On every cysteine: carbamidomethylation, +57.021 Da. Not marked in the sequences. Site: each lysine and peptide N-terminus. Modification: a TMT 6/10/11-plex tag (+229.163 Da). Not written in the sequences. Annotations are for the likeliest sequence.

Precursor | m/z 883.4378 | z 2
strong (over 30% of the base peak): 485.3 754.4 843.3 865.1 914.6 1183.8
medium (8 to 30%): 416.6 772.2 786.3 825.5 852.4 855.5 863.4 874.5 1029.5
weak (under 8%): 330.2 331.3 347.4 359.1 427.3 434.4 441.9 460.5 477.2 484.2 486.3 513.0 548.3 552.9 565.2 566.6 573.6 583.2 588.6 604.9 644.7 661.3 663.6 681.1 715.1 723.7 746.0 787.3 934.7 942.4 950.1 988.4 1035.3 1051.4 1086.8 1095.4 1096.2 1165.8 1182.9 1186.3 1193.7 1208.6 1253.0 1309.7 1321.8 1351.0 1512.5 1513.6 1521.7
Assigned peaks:
mz,ion
330.2,y3-NH3
347.4,y3
359.1,b1
416.6,b2
460.5,y4
485.3,b3-H3PO4
486.3,b3-H3PO4 isotope
573.6,y5
583.2,b3
754.4,b6-H3PO4
786.3,y8
787.3,y8 isotope
852.4,b6
874.5,precursor-H2O++
914.6,y9
1029.5,y10
1051.4,b8
1086.8,y11
1095.4,b10-H3PO4
1165.8,y12-H2O
1183.8,y12
1193.7,b10
1208.6,b11-H3PO4
1309.7,y14-H3PO4
1321.8,b12-H3PO4
Interpretation: EGS(+79.97)PGDQAAALLTAR
Assignment confidence: 99%
Could also be: -
PTMs: phosphorylation on S3; Elemental formula: C68[13C]4H122N20[15N]O28P; Precursor mass error: +0.0 ppm; Intensity explained: 62%; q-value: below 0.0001; From protein: Isoform 2 of Zinc finger protein 655 (ZNF655, Q8N720-2); Location: 58-72; Taxon: Homo sapiens; Residues whose order the peaks leave open: T13-R15

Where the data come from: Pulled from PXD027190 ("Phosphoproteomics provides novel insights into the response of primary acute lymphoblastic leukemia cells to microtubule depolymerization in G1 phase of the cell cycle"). Material from Homo sapiens was analysed. Sample details: strain: ALL-5 primary acute lymphoblastic leukemia cells; material: cells (G1 phase, elutriated); health: acute lymphoblastic leukemia; medium: Iscove's Modified Dulbecco's Medium with supplements; extract: phosphopeptide enriched (TiO2 and Fe-NTA). Cleavage enzyme: trypsin. The instrument in this experiment was Orbitrap Fusion Lumos. Fragment m/z values are accurate only to about 0.5.